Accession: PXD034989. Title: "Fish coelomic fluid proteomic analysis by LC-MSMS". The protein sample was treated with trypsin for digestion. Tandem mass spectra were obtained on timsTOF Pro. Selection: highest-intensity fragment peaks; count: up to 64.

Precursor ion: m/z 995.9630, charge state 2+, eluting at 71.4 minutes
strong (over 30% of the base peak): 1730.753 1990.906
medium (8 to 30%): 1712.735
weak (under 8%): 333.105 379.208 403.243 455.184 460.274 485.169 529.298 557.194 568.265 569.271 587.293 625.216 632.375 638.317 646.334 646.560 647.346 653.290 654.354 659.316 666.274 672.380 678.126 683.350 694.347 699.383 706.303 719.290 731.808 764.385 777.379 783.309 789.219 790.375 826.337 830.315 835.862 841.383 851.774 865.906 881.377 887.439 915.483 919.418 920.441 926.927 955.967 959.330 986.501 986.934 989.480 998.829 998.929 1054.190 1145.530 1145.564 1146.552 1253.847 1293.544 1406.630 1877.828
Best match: LFPNNIEDEEDC[Carbamidomethyl]LNIR [0.90]
Modified residues: carbamidomethylation on C12
Error: +0.6 ppm
Backbone bonds with an ion: 5 of 15
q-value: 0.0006
Protein match: Alpha-2-macroglobulin-like isoform X1 (LOC113115110, A0A6P6QXQ1)
Location: 620-635
Measured neutral mass: 1989.911 Da
Residues the ladder does not order: P3-I6, E7-E9, D11-R16
Peak labels: 790.375 = y6; 919.418 = y7; 1730.753 = y14; 1877.828 = y15; 699.383 = b6; 1712.735 = y14-H2O; 569.271 = b5-NH3; 986.934 = p-H2O²⁺; 1990.906 = p; 568.265 = int(PNNIE)